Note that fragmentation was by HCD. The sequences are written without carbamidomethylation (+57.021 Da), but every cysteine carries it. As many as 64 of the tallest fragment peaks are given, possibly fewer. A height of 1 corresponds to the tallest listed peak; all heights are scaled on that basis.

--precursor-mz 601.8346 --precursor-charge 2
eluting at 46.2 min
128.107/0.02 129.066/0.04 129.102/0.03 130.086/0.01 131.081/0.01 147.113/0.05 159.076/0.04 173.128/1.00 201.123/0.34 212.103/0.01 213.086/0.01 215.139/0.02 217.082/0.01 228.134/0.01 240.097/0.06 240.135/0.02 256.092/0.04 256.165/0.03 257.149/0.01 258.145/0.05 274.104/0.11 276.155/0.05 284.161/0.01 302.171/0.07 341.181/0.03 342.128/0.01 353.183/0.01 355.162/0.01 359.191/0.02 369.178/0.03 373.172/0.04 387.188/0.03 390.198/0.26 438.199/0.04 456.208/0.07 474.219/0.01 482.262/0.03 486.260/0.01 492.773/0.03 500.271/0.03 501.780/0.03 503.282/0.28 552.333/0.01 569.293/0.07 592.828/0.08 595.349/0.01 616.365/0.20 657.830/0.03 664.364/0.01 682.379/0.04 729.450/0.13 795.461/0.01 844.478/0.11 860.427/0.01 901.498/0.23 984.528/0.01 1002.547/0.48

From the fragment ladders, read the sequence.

The precursor's neutral mass is 1201.655 Da, given m/z 601.8346 and charge 2+.

Reading the y ions from the C-terminus, with water plus a proton (19.018) as the start:
y1 147.113: +128.095 = K
y2 276.155: +129.042 = E
y3 390.198: +114.043 = N
y4 503.282: +113.084 = L/I
y5 616.365: +113.083 = L/I
y6 729.450: +113.085 = L/I
y7 844.478: +115.028 = D
y8 901.498: +57.020 = G
y9 1002.547: +101.049 = T
Delta (MH+ - last y): 200.11 = maybe L/I + S, or T + V; order not shown

With a proton (1.007) as the starting point, the b ladder from the N-terminus reads:
b2 201.123: +200.116 = maybe L/I + S, or T + V; order not shown
b3 302.171: +101.048 = T
b4 359.191: +57.020 = G
b5 474.219: +115.028 = D

Combined: {200.116}TGDLLLNEK. These steps give only the mass of each gap. Read L as L or I.

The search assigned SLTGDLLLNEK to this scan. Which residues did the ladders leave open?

Gap 200.116 -> SL (200.116)
The peptide's calculated mass is 1201.655 Da.

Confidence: 0.99
Ion assignments:
| m/z | ion |
|---|---|
| 129.102 | y1-H2O |
| 130.086 | y1-NH3 |
| 131.081 | internal-TG-CO |
| 147.113 | y1 |
| 159.076 | internal-TG |
| 173.128 | a2 |
| 201.123 | b2 |
| 215.139 | internal-LT |
| 228.134 | internal-LN |
| 256.092 | internal-TGD-H2O |
| 258.145 | y2-H2O |
| 274.104 | internal-TGD |
| 276.155 | y2 |
| 284.161 | b3-H2O |
| 302.171 | b3 |
| 341.181 | b4-H2O |
| 359.191 | b4 |
| 373.172 | y3-NH3 |
| 387.188 | internal-LTGD |
| 390.198 | y3 |
| 456.208 | b5-H2O |
| 474.219 | b5 |
| 486.260 | y4-NH3 |
| 492.773 | y9-H2O(2+) |
| 501.780 | y9(2+) |
| 503.282 | y4 |
| 569.293 | b6-H2O |
| 592.828 | prec-H2O(2+) |
| 616.365 | y5 |
| 682.379 | b7-H2O |
| 729.450 | y6 |
| 795.461 | b8-H2O |
| 844.478 | y7 |
| 901.498 | y8 |
| 984.528 | y9-H2O |
| 1002.547 | y9 |